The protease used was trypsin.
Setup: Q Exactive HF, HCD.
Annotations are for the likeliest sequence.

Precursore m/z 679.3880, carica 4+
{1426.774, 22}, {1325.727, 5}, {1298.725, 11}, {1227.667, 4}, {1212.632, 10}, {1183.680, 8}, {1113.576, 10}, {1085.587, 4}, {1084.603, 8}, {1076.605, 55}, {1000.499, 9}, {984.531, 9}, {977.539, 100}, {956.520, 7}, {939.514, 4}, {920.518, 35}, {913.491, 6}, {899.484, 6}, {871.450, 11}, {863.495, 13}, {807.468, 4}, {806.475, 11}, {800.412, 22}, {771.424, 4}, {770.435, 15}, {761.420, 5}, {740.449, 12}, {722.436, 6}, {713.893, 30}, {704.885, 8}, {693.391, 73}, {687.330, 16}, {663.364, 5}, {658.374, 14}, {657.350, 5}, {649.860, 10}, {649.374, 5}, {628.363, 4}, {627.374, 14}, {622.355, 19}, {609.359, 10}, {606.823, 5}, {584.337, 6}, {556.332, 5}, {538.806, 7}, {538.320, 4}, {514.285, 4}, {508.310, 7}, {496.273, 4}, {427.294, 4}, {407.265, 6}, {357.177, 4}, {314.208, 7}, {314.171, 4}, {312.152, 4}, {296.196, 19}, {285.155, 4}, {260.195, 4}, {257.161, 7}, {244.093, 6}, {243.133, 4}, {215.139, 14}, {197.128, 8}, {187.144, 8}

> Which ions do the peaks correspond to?
260.195 -> y2 +LK; 407.265 -> y3 +F; 508.310 -> y4 +T; 622.355 -> y5 +N; 693.391 -> y6 +A; 806.475 -> y7 +I; 863.495 -> y8 +G; 920.518 -> y9 +G; 977.539 -> y10 +G; 1076.605 -> y11 +V; 538.806 -> y11 2+; 215.139 -> b2 +LT; 314.208 -> b3 +V; 427.294 -> b4 +L; 556.332 -> b5 +E; 627.374 -> b6 +A; 740.449 -> b7 +L; 956.520 -> b9 +SE; 1183.680 -> b11 +KV; 1298.725 -> b12 +D; 649.860 -> b12 2+; 1426.774 -> b13 +Q; 713.893 -> b13 2+; 770.435 -> b14 2+ +L; 197.128 -> b2-H2O; 296.196 -> b3-H2O; 538.320 -> b5-H2O; 609.359 -> b6-H2O; 722.436 -> b7-H2O; 704.885 -> b13-H2O 2+; 761.420 -> b14-H2O 2+; 187.144 -> a2; 243.133 -> internal LE; 244.093 -> internal DQ; 285.155 -> internal GGGI; 314.171 -> internal LEA; 357.177 -> internal DQL

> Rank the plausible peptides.
LTVLEALSEKVDQLVVGGGIANTFLK (99%)